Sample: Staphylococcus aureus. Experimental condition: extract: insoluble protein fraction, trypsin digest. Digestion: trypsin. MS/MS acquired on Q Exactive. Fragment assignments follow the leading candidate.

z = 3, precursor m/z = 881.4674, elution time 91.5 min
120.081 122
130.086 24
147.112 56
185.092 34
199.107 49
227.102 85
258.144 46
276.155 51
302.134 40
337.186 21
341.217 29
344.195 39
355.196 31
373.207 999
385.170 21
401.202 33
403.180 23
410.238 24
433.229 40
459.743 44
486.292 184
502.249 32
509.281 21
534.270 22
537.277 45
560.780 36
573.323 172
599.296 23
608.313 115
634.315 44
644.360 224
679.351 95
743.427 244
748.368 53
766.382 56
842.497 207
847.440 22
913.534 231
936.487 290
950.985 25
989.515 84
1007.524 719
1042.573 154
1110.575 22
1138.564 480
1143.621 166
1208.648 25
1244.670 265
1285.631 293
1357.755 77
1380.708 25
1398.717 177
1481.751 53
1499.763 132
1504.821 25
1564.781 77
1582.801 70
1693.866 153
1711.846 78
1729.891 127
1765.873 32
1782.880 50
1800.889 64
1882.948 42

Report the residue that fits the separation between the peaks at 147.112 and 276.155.
The gap is 129.043, which matches glutamate (E), residue mass 129.043.

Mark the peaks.
373.207 (y3); 1007.524 (b11); 1138.564 (b12); 1285.631 (b13); 936.487 (b10); 1244.670 (y12); 743.427 (y7); 913.534 (y9); 644.360 (y6); 842.497 (y8); 486.292 (y4); 1398.717 (b14); 573.323 (y5); 1143.621 (y11); 1042.573 (y10); 1499.763 (b15); 120.081 (F immonium); 608.313 (b6); 679.351 (b7); 227.102 (int. PE); 989.515 (b11-H2O); 1711.846 (b17-H2O); 1357.755 (y13); 1582.801 (b16-H2O); 1800.889 (b18); 766.382 (b8); 147.112 (y1); 1481.751 (b15-H2O); 748.368 (b8-H2O); 276.155 (y2); 1782.880 (b18-H2O); 199.107 (int. PE-CO); 258.144 (y2-H2O); 537.277 (b5); 634.315 (b13-H2O²⁺); 459.743 (b10-H2O²⁺); 1882.948 (b19-NH3); 433.229 (b9²⁺); 302.134 (int. TEA); 560.780 (b12-H2O²⁺); 401.202 (int. TEAV); 355.196 (y3-H2O); 341.217 (int. AVVA); 1504.821 (y14); 1380.708 (b14-H2O); 130.086 (y1-NH3); 403.180 (int. TTEA); 1110.575 (a12); 847.440 (b9-H2O); 509.281 (a5)

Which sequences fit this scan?
SALQHAASVAAMFLTTEAVVASIPEK (99%)

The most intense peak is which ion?
m/z 373.207 is identified as y3, representing the last 3 residues (PEK), charge 1+.

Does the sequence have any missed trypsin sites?
None were missed.

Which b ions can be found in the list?
b5, b6, b7, b8, b9, b10, b11, b12, b13, b14, b15 and b18.

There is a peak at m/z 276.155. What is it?
At m/z 276.155: y2, corresponding to the last 2 residues (EK), charge 1+.